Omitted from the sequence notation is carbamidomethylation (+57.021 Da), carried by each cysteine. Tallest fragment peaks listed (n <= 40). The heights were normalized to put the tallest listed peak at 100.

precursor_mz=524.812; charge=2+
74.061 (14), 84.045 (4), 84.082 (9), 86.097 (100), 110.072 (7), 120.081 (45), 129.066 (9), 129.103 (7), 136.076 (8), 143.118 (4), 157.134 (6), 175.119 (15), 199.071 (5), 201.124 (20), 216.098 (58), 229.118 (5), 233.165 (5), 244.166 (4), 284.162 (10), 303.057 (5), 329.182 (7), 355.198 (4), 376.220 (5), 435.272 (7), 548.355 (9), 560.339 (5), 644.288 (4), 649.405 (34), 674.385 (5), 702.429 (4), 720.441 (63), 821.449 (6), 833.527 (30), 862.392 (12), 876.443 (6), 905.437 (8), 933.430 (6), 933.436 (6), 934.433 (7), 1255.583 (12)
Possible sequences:
1. TNIATIFIR - near certain
PTMs: none
Formula: C48H81N13O13
Explained intensity: 67%
Bonds covered: 6 of 8
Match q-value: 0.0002
Organism: Enterobacter cloacae
Observed mass: 1047.609 Da
Labelled peaks: 74.06 a1 | 86.10 imm(L/I) | 120.08 imm(F) | 175.12 y1 | 199.07 b2-NH3 | 216.10 b2 | 329.18 b3 | 435.27 y3 | 548.36 y4 | 649.41 y5 | 702.43 y6-H2O | 720.44 y6 | 833.53 y7

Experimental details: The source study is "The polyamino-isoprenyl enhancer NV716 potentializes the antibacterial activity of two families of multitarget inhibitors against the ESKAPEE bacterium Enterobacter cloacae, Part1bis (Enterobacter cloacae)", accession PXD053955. The specimen is from Enterobacter cloacae. Recorded for this sample: strain: ATCC 23355; material: cell lysate; extract: streptavidin enrichment of click-labelled proteins. Proteolytic enzyme: trypsin. Which instrument? Q Exactive Plus. Multiply charged fragments may be listed at their singly charged m/z, since the data were charge-deconvoluted.